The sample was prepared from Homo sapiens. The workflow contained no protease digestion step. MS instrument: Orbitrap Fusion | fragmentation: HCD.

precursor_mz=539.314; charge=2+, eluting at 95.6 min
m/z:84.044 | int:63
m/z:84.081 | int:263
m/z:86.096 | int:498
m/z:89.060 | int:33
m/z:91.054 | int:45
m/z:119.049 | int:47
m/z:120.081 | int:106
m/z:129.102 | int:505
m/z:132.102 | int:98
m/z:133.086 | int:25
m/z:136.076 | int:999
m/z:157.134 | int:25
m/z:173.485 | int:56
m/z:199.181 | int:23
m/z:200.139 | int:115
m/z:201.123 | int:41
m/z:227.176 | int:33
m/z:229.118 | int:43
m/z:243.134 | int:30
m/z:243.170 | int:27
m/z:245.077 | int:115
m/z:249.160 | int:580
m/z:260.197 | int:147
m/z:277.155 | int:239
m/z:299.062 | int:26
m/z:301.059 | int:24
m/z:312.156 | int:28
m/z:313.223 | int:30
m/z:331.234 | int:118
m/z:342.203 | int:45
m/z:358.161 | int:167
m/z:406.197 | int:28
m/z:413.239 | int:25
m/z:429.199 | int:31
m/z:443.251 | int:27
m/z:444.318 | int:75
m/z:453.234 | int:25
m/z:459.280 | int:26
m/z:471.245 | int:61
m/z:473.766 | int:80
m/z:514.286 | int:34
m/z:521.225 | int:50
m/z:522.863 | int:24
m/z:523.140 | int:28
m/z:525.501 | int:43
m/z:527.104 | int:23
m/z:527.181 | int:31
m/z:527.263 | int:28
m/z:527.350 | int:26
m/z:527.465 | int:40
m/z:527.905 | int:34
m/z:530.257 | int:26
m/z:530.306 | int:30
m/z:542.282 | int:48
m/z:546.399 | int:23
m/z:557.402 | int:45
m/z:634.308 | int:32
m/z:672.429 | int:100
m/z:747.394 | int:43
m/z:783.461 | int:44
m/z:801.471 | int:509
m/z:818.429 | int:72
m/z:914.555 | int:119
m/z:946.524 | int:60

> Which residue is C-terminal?
L/I, that is, leucine or isoleucine.

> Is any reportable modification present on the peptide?
No.

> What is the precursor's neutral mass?
The neutral mass is 1076.613 Da, from (m/z − 1.00728) × 2.

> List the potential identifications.
YLEDILAKL
How sure: near certain, 99%

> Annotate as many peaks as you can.
Imm-E-H2O (84.04) | Imm-K-NH3 (84.08) | Imm-L/I (86.10) | y1+ (132.10) | Imm-Y (136.08) | int. IL-CO (199.18) | int. AK (200.14) | int. DI-CO (201.12) | int. IL (227.18) | int. DI (229.12) | int. LE (243.13) | y2-NH3+ (243.17) | int. ED (245.08) | a2+ (249.16) | y2+ (260.20) | b2+ (277.16) | y3-H2O+ (313.22) | y3+ (331.23) | int. DIL (342.20) | int. LED (358.16) | b3+ (406.20) | int. DILA (413.24) | y4+ (444.32) | int. LEDI (471.25) | b8++ (473.77) | b4+ (521.23) | precursor-H2O++ (530.31) | y5+ (557.40) | b5+ (634.31) | y6+ (672.43) | b6+ (747.39) | y7-H2O+ (783.46) | y7+ (801.47) | b7+ (818.43) | y8+ (914.56) | b8+ (946.52)